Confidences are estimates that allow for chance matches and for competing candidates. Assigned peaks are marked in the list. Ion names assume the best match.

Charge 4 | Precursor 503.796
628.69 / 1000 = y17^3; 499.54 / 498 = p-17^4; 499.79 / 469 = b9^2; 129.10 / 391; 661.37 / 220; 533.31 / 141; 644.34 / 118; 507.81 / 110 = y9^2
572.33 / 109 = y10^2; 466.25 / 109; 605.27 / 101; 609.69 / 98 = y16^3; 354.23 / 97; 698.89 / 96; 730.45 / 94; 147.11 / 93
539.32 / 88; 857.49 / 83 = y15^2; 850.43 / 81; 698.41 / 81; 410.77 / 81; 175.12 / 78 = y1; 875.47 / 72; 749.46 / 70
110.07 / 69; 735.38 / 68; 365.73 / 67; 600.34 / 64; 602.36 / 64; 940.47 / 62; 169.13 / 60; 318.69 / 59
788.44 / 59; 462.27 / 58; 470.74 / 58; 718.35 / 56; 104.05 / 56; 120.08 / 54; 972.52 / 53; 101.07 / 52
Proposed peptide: KGLTRAELEERLGLLSAR
How sure: highly likely, 90%
Mods: none
Matched intensity: 46%
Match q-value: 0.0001
Protein: Tetratricopeptide repeat protein (Amuc_1443, B2UKZ2)
Protein positions: 219-236
Residues the ladder does not order: T4-L8, E10-A17

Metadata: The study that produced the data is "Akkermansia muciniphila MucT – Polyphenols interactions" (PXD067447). The material is from Akkermansia muciniphila ATCC BAA-835. Sample details: strain: MucT (ATCC BAA-835); material: cells; medium: basal medium; treatment: vehicle control; time: 21 h. Proteolytic enzyme: trypsin. These are HCD spectra acquired on Orbitrap Exploris 480.